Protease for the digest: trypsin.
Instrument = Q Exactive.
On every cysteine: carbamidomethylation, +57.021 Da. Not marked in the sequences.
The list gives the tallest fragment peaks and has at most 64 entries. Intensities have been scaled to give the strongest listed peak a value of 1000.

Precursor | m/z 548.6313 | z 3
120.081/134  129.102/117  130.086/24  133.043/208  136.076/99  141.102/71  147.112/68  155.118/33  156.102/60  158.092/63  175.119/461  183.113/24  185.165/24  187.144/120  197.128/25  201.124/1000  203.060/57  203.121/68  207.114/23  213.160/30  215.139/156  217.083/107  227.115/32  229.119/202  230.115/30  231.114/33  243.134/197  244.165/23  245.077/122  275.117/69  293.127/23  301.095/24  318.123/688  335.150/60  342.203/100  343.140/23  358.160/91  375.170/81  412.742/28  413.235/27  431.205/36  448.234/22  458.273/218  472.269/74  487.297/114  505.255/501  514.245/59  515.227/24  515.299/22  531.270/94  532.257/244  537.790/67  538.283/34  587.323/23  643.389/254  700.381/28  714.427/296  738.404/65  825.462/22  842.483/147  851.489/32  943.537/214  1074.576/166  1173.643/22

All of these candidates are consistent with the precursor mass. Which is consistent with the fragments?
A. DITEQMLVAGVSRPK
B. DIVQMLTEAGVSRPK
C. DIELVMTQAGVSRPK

C: DIELVMTQAGVSRPK. Per candidate, the matched b and y ions number 6 for A, 7 for B and 14 for C.

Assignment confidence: very strong
Ion assignments:
mz,ion
129.102,y(1)-H2O
130.086,y(1)-NH3
147.112,y(1)
201.124,a(2)
229.119,b(2)
244.165,y(2)
342.203,int. ELV
358.160,b(3)
412.742,y(8)-H2O 2+
413.235,y(8)-NH3 2+
472.269,y(9) 2+
487.297,y(4)
537.790,y(10) 2+
587.323,y(11) 2+
643.389,y(6)
714.427,y(7)
825.462,y(8)-NH3
842.483,y(8)
943.537,y(9)
1074.576,y(10)
1173.643,y(11)